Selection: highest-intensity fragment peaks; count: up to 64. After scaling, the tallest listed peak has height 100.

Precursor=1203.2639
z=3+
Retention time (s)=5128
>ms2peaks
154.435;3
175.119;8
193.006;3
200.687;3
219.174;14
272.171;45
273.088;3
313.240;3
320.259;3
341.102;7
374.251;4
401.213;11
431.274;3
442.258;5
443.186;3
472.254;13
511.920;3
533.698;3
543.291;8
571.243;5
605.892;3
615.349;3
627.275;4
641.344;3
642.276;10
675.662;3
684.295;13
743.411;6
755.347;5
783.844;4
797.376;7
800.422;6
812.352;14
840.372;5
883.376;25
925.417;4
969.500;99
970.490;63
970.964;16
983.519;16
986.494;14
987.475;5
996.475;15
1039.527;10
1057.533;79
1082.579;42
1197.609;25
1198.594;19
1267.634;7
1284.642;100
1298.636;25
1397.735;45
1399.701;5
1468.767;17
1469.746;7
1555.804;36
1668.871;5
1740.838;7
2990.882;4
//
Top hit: FLLGPSGGAGEAPGSPDTEQALSALSDLPESLAAEPR, probability 99%
PTMs: none
Formula: C156H247N41O57
Calculated mass: 3606.7690 Da
Intensity explained: 67%
Protein match: Formin-2 (FMN2, Q9NZ56)
Species: Homo sapiens
Observed mass: 3606.770 Da
Order not shown by the fragments: F1-G4, P5-S6, G7-A9, G10-E11, P13-S15, P16-E19, Q20-A21, P29-E30, S31-L32
Peak annotations:
mz,ion
175.119,y1
272.171,y2
401.213,y3
431.274,b4
472.254,y4
543.291,y5
615.349,b6
642.276,int PDTEQA
743.411,y7
800.422,b9
969.500,y9
986.494,b11
1039.527,b12-H2O
1057.533,b12
1082.579,y10
1197.609,y11
1267.634,y12-NH3
1284.642,y12
1298.636,b15
1397.735,y13
1468.767,y14
1555.804,y15
1668.871,y16
1740.838,b19

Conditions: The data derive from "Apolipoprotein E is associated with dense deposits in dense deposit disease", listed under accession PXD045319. Derived from Homo sapiens. Experimental condition: material: laser-microdissected glomeruli (FFPE kidney biopsy); clinical group: C3 glomerulonephritis. The protease here was trypsin.